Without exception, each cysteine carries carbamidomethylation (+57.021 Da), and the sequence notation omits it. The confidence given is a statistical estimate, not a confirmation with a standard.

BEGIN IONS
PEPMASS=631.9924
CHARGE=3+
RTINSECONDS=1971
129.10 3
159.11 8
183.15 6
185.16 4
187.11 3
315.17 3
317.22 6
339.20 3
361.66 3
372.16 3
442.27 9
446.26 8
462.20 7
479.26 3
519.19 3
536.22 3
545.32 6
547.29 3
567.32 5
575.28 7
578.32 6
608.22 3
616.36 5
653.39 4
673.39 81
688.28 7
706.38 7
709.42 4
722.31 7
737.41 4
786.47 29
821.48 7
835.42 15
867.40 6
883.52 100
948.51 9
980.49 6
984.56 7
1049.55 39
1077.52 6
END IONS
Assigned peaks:
mz,ion
317.22,y3 +GLK
159.11,y3^2+
446.26,y4 +E
545.32,y5 +V
616.36,y6 +A
673.39,y7 +G
786.47,y8 +I
883.52,y9 +P
442.27,y9^2+
984.56,y10 +T
187.11,b2 +SV
315.17,b3 +Q
462.20,b4 +M(ox)
575.28,b5 +I
722.31,b6 +M(ox)
129.10,y1-H2O
547.29,a5
339.20,internal PIGA
536.22,internal QM(ox)IM(ox)
567.32,internal PIGAVE
Rank 1: SVQM(ox)IM(ox)TSTPIGAVEGLK, probability 99%
Modified residues: oxidation on M4 and oxidation on M6
Formula: C80H140N20O28S2
Precursor error: -1.8 ppm
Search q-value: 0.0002
Protein match: 3-hydroxyacyl-CoA dehydrogenase (PPAR00522_LOCUS4198, A0A7S0UTE4)
Position in protein: 156-173
Order not fixed by the main ion series: S1-V2, T7-S8, G16-K18

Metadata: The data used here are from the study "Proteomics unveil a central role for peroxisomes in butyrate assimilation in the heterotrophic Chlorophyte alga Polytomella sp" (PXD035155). In terms of species, the sample is from Polytomella sp. SAG 198.80. Sample conditions: strain: SAG 198.80; material: cells; medium: HBP medium with butyrate (1 gC/L); time: exponential growth phase. Proteins were cut into peptides with trypsin. Acquisition instrument: Q Exactive HF.